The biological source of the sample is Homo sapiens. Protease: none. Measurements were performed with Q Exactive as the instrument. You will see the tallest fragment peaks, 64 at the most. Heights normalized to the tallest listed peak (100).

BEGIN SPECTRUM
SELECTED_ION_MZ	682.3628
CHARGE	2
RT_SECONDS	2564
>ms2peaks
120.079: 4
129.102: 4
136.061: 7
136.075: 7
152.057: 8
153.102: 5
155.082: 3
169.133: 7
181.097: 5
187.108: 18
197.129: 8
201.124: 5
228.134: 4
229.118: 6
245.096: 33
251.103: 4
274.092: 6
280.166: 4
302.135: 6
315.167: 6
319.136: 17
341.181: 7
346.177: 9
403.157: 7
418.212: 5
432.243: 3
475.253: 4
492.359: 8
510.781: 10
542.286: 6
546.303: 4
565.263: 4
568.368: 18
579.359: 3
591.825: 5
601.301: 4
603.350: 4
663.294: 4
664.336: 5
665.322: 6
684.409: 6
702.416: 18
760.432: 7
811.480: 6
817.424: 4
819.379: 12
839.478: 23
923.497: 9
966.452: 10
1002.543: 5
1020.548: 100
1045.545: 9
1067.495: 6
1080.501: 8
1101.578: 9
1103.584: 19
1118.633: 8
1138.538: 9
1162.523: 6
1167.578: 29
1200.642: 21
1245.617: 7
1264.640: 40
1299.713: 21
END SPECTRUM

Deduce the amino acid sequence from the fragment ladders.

Converting the precursor at m/z 682.3628 (2+) to neutral mass gives 1362.711 Da.

y ladder from the C-terminus, baseline water + proton = 19.018:
y2 319.136: +300.118 = a gap that may be H + Y, or N + W (this step gives no order)
y3 418.212: +99.076 = V
y4 546.303: +128.091 = K
y6 760.432: +214.129 = a gap that may be L/I + T (this step gives no order)
y7 923.497: +163.065 = Y
y8 1020.548: +97.051 = P
y9 1167.578: +147.030 = M(+15.99)
y10 1264.640: +97.062 = P
From the last y ion up to MH+: 99.08 = V

These singly charged ions give only part of the sequence: VPM(+15.99)PY[214.129]KV[300.118].

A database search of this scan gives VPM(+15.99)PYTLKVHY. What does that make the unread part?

The gap of 214.129 is TL, calculated 214.132.
The gap of 300.118 is HY, calculated 300.122.
Whole peptide: calculated 1362.701 Da, measured 1362.711.

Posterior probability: 99%
Fragment ions: immonium Y at 136.075 | a2 at 169.133 | b2 at 197.129 | b3-CH4SO at 280.166 | y2 at 319.136 | y3 at 418.212 | int. PYTL at 475.253 | y8++ at 510.781 | y4 at 546.303 | b10++ at 591.825 | int. PYTLK at 603.350 | int. PYTLKV at 702.416 | y6 at 760.432 | y7 at 923.497 | y8-H2O at 1002.543 | y8 at 1020.548 | y9-CH4SO at 1103.584 | b10-CH4SO at 1118.633 | y9 at 1167.578 | y10-CH4SO at 1200.642 | y10 at 1264.640